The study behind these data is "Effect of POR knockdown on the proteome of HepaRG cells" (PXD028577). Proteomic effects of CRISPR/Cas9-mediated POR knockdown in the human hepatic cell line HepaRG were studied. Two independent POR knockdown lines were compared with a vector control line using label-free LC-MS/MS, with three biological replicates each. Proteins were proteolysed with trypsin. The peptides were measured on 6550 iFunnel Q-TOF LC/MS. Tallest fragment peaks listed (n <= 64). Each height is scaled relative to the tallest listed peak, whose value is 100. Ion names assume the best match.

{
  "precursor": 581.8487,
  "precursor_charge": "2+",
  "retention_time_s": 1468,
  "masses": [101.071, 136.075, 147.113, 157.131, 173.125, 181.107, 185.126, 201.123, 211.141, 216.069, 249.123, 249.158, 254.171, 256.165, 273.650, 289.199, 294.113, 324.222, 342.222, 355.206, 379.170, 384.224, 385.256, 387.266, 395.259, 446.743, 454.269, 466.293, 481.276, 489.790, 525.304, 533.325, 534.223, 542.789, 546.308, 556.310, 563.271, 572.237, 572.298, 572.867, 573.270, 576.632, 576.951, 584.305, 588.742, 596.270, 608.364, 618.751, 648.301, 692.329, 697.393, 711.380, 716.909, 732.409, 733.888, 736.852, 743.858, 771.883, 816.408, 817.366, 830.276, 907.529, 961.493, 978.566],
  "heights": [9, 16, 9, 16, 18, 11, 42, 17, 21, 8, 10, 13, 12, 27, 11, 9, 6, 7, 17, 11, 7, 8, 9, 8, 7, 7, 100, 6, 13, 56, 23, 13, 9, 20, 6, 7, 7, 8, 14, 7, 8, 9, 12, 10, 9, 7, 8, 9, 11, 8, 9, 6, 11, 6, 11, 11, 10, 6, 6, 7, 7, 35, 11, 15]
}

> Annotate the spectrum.
147.113 -> y(1); 584.305 -> y(5); 697.393 -> y(6); 907.529 -> y(8); 454.269 -> y(8)^2; 978.566 -> y(9); 489.790 -> y(9)^2; 525.304 -> y(10)^2; 185.126 -> b(2); 256.165 -> b(3); 466.293 -> b(5); 481.276 -> y(9)-NH3^2; 157.131 -> a(2); 211.141 -> internal-PI

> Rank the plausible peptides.
IAAPILHVNSK [confident]

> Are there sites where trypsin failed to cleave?
None were missed.